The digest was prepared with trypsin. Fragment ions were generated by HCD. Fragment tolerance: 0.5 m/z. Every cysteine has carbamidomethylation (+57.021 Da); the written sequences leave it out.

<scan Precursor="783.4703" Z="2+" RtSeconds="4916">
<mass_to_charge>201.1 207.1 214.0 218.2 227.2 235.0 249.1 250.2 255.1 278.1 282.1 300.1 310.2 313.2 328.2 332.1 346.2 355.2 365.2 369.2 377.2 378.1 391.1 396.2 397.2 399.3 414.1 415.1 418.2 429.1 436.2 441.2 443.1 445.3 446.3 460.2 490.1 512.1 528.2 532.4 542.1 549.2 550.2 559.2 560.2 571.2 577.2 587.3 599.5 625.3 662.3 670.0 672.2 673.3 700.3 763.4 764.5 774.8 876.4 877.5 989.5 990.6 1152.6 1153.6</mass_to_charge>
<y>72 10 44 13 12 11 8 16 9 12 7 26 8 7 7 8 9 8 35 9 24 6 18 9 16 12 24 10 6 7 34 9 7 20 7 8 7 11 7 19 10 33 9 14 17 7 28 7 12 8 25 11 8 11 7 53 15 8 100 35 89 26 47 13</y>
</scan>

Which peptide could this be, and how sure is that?
1. SIVNYIITLLAFAK 99%

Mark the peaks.
876.4 -> y8+, 989.5 -> y9+, 201.1 -> b2+, 763.4 -> y7+, 1152.6 -> y10+, 877.5 -> y8+ M+1, 365.2 -> y3+, 436.2 -> y4+, 549.2 -> y5+, 577.2 -> b5+, 990.6 -> y9+ M+1, 300.1 -> b3+, 662.3 -> y6+, 414.1 -> b4+, 560.2 -> b5-NH3+, 397.2 -> b4-NH3+, 764.5 -> y7+ M+1, 559.2 -> b5-H2O+, 218.2 -> y2+, 1153.6 -> y10+ M+1, 673.3 -> b6-NH3+, 396.2 -> b4-H2O+, 550.2 -> y5+ M+1, 672.2 -> b6-H2O+, 282.1 -> b3-H2O+, 418.2 -> y4-H2O+

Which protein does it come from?
Uncharacterized protein YxnB (yxnB, O34704), residues 23 to 36.

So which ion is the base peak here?
It is y8+ at m/z 876.4: the last 8 residues (ITLLAFAK), charge 1+.

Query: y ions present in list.
y2, y3, y4, y5, y6, y7, y8, y9 and y10.